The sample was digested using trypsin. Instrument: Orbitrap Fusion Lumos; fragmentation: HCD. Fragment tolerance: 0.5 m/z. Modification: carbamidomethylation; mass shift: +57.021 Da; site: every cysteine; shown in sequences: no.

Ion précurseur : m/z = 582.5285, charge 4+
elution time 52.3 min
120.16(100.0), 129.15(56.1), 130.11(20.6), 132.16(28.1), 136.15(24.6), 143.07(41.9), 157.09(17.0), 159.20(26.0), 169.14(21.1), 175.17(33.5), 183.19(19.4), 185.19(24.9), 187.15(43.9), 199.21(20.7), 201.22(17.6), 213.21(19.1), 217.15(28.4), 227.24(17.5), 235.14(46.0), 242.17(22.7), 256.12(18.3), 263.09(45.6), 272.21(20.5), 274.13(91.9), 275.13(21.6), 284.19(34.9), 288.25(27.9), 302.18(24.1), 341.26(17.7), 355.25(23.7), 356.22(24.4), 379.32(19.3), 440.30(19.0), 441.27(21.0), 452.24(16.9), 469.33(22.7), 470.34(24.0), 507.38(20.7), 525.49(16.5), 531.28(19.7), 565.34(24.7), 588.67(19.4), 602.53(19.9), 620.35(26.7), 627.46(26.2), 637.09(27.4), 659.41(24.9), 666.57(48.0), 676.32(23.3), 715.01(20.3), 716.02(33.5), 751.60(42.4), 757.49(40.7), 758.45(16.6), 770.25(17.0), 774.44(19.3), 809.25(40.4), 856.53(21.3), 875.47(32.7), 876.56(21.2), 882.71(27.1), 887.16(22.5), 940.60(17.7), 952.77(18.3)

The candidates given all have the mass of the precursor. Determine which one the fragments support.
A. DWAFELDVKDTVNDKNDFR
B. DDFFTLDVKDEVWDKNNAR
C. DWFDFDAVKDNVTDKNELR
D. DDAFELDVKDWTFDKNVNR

It is C, DWFDFDAVKDNVTDKNELR.

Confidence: 0.99
Assignments:
120.16 → Imm-F
157.09 → y1-H2O
159.20 → Imm-W
175.17 → y1
274.13 → a2
284.19 → b2-H2O
288.25 → y2
302.18 → b2
531.28 → y4
602.53 → y10++
620.35 → b10++
659.41 → y5
666.57 → y11++
676.32 → y17+++
716.02 → y12++
751.60 → y13++
774.44 → y6
809.25 → y14++
875.47 → y7
876.56 → y7 M+1
882.71 → y15++